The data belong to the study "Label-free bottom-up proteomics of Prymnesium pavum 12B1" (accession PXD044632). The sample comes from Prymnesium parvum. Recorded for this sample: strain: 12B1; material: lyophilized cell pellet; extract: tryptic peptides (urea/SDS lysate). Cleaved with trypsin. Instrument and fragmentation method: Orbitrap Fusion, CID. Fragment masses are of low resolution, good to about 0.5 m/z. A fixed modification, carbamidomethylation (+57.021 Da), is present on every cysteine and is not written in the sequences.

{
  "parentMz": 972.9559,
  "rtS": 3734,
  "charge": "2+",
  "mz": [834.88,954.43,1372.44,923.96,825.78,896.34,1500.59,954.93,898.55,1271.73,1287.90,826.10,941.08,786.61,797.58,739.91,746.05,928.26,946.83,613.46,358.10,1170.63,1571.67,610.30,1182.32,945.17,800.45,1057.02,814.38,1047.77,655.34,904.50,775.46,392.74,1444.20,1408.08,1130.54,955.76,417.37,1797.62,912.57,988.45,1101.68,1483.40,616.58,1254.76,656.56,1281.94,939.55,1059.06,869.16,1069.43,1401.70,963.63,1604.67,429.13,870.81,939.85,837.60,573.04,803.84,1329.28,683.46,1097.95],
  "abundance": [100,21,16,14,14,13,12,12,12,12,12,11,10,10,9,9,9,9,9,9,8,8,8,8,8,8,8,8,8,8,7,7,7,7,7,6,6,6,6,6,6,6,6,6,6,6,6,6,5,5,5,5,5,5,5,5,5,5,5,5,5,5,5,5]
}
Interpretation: LYPAGATTNSASGVTDYEK
Assignment confidence: 90%
Next best: n/a
Modifications: none
Chemical formula: C84H129N21O32
Mass error: -7.2 ppm
Intensity explained: 36%
Protein match: Dihydroorotase (AB1Y20_015190, A0AB34K0M9)
Precursor neutral mass: 1943.897 Da
Marked peaks: a4 = 417.37 | y5 = 655.34 | b8 = 775.46 | y16++ = 786.61 | y17-H2O++ = 826.10 | y17++ = 834.88 | y8 = 898.55 | b11 = 1047.77 | y11 = 1170.63 | y12 = 1271.73 | y13 = 1372.44 | y15 = 1500.59 | y16 = 1571.67